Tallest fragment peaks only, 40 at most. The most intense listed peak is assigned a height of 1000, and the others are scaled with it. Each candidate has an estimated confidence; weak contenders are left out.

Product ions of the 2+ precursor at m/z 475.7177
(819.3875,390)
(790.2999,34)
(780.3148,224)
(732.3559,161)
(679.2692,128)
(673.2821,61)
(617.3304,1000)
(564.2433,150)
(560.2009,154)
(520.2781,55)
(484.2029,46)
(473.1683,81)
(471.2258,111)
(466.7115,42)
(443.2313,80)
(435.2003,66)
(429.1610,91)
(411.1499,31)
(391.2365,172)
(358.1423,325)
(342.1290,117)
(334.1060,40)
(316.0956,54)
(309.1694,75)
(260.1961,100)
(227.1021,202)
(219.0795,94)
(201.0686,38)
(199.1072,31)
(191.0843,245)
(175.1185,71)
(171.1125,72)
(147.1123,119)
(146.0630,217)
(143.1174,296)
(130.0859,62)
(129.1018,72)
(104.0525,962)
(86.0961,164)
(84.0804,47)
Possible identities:
#1 MSDPEMIK [0.99]
Modifications: none
Elemental formula: C39H67N9O14S2
Theoretical neutral mass: 949.4249 Da
Precursor mass error: -4.2 ppm
Bond coverage: 7 of 7
Neutral mass: 949.421 Da
Order not shown by the fragments: none
Peak assignments: 617.3304 = y5 | 104.0525 = M immonium | 819.3875 = y7 | 358.1423 = internal PEM | 191.0843 = a2 | 227.1021 = internal PE | 391.2365 = y3 | 86.0961 = L/I immonium | 732.3559 = y6 | 560.2009 = b5 | 147.1123 = y1 | 342.1290 = internal DPE | 471.2258 = internal PEMI | 260.1961 = y2 | 219.0795 = b2 | 429.1610 = internal SDPE | 473.1683 = internal DPEM | 309.1694 = y5(2+) | 129.1018 = y1-H2O | 130.0859 = y1-NH3 | 520.2781 = y4 | 316.0956 = b3-H2O | 84.0804 = K-NH3 immonium | 466.7115 = precursor-H2O(2+) | 334.1060 = b3 | 201.0686 = b2-H2O | 199.1072 = internal PE-CO

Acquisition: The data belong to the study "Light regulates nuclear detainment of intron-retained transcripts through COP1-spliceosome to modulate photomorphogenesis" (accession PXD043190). The sample derives from Arabidopsis thaliana. Recorded for this sample: genotype: DCS2 overexpression (YFP tag); treatment: immunoprecipitation bait DCS2 (YFP tag). The proteins underwent trypsin digestion. The fragmentation method was HCD, and the measurements were made on Orbitrap Fusion.